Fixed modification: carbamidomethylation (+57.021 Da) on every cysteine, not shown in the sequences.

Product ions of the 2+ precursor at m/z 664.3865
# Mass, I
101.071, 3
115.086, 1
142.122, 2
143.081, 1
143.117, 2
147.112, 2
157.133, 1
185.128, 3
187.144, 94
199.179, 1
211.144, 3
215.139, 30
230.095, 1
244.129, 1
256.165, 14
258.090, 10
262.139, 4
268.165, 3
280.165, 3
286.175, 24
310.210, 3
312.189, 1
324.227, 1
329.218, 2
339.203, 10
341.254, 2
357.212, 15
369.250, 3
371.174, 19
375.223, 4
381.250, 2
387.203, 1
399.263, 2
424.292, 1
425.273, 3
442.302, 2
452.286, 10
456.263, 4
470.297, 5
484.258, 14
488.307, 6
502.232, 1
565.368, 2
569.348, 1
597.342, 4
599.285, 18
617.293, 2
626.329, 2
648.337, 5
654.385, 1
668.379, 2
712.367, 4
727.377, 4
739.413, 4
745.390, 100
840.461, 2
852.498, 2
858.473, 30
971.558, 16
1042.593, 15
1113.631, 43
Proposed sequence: TIAALLPCLLDK - almost certain
Modifications: only the fixed ones | Molecular formula: C60H106N14O17S | Calculated mass: 1326.7581 Da | Error: +0.3 ppm | Matched intensity: 91% | Neutral mass: 1326.758 Da
Ion assignments: 147.112 (y1), 262.139 (y2), 375.223 (y3), 488.307 (y4), 648.337 (y5), 745.390 (y6), 858.473 (y7), 971.558 (y8), 1042.593 (y9), 1113.631 (y10), 215.139 (b2), 286.175 (b3), 357.212 (b4), 470.297 (b5), 840.461 (b8), 244.129 (y2-H2O), 727.377 (y6-H2O), 268.165 (b3-H2O), 339.203 (b4-H2O), 452.286 (b5-H2O), 565.368 (b6-H2O), 187.144 (a2), 329.218 (a4), 442.302 (a5), 115.086 (internal-AA-CO), 143.081 (internal-AA), 157.133 (internal-IA-CO), 185.128 (internal-IA), 211.144 (internal-LP), 230.095 (internal-PC-CO), 256.165 (internal-IAA), 258.090 (internal-PC), 324.227 (internal-LLP), 369.250 (internal-IAAL), 371.174 (internal-LPC), 387.203 (internal-CLL), 484.258 (internal-LLPC), 502.232 (internal-CLLD), 599.285 (internal-PCLLD)

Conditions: Protein cleavage by trypsin. Instrument = Orbitrap Fusion Lumos.